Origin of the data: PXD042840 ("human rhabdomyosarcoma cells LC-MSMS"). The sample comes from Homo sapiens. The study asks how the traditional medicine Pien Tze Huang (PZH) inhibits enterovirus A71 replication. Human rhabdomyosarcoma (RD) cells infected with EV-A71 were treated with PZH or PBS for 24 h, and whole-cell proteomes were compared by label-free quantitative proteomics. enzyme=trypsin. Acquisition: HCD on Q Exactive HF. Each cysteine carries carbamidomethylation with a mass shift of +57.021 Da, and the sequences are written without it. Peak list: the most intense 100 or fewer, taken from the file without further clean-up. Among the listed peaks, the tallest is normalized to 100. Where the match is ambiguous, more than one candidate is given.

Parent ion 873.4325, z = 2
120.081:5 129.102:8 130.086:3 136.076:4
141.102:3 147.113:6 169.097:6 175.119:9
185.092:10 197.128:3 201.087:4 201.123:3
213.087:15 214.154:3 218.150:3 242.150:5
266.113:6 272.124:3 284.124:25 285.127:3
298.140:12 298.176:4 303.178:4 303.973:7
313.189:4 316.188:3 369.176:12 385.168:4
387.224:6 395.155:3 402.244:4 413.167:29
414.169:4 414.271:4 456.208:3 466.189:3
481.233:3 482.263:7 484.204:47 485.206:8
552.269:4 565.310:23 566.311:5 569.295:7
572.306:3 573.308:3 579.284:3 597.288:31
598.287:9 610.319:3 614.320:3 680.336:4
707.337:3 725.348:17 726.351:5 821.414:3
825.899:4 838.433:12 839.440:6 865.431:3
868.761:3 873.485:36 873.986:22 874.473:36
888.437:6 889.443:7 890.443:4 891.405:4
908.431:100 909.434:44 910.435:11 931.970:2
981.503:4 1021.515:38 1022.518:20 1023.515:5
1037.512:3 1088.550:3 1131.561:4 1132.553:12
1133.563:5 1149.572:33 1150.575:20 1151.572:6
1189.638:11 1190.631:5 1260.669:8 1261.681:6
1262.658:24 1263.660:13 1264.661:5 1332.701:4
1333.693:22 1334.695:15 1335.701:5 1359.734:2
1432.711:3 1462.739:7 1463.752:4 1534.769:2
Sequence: DPAEALQLPMDYVQR
ID confidence: 99%
Also possible: none close
Chemical formula: C76H120N20O25S | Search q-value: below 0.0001 | From protein: Phenylalanine--tRNA ligase alpha subunit (FARSA, Q9Y285) | Position in protein: 281-295 | Species: Homo sapiens | Residues whose order the peaks leave open: D1-P2, P9-M10
Explained peaks:
y(7): 908.431
b(5): 484.204
y(7) iso1: 909.434
y(8): 1021.515
y(9): 1149.572
b(6): 597.288
b(4): 413.167
b(3): 284.124
y(10): 1262.658
y(4): 565.310
y(11): 1333.693
y(9) iso1: 1150.575
y(8) iso1: 1022.518
b(7): 725.348
y(11) iso1: 1334.695
b(2): 213.087
y(10) iso1: 1263.660
int. PAEA: 369.176
int. PAE: 298.140
b(8): 838.433
y(9)-NH3: 1132.553
y(7) iso2: 910.435
a(2): 185.092
y(1): 175.119
b(6) iso1: 598.287
b(5) iso1: 485.206
a(6): 569.295
y(12): 1462.739
int. PAEAL: 482.263
b(3)-H2O: 266.113
int. PA: 169.097
y(9) iso2: 1151.572
b(8) iso1: 839.440
y(8) iso2: 1023.515
y(9)-NH3 iso1: 1133.563
b(7) iso1: 726.351
y(4) iso1: 566.311
int. LQ: 242.150
y(10) iso2: 1264.661
y(11) iso2: 1335.701
imm. Y: 136.076
int. AE: 201.087
b(4) iso1: 414.169
y(9)-H2O: 1131.561
y(12) iso1: 1463.752
y(7)-NH3: 891.405
y(5): 680.336
int. ALQ: 313.189
y(2): 303.178
y(3): 402.244
a(5): 456.208
int. AEA: 272.124
b(4)-H2O: 395.155
int. LQ-CO: 214.154
b(5)-H2O: 466.189
int. PAEALQ: 610.319
int. PA-CO: 141.102
b(3) iso1: 285.127
b(7)-H2O: 707.337